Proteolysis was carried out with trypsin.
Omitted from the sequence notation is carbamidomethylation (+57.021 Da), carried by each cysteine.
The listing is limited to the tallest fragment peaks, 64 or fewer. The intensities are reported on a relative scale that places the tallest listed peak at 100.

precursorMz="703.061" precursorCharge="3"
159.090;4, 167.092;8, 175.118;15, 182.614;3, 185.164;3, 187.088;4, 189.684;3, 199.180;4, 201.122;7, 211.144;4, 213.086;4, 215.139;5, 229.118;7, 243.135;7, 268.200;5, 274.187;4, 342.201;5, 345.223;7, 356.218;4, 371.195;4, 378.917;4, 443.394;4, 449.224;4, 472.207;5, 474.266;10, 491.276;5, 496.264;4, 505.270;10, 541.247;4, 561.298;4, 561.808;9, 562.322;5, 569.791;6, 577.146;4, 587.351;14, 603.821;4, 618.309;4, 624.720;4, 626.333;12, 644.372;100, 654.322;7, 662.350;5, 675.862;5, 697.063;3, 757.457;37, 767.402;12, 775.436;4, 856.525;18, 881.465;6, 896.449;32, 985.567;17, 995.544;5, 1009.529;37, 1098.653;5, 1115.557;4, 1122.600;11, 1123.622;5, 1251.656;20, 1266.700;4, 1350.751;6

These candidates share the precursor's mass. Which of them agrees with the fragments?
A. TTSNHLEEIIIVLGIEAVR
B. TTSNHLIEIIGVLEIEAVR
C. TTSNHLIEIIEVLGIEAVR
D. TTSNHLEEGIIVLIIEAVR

C, i.e. TTSNHLIEIIEVLGIEAVR.

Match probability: 99%
Ions assigned: y1 175.118; y2 274.187; y3 345.223; y4 474.266; y5 587.351; y6 644.372; y7 757.457; y8 856.525; y9 985.567; y10 1098.653; b6 654.322; b7 767.402; b8 896.449; b9 1009.529; b9 2+ 505.270; b10 1122.600; b10 2+ 561.808; b11 1251.656; b11 2+ 626.333; b12 2+ 675.862; b9-H2O 2+ 496.264; p-H2O 3+ 697.063; internal EV-CO 201.122; internal IE-CO 215.139; internal EV 229.118; internal IE 243.135; internal IEV 342.201; internal LIE 356.218; internal GIEA 371.195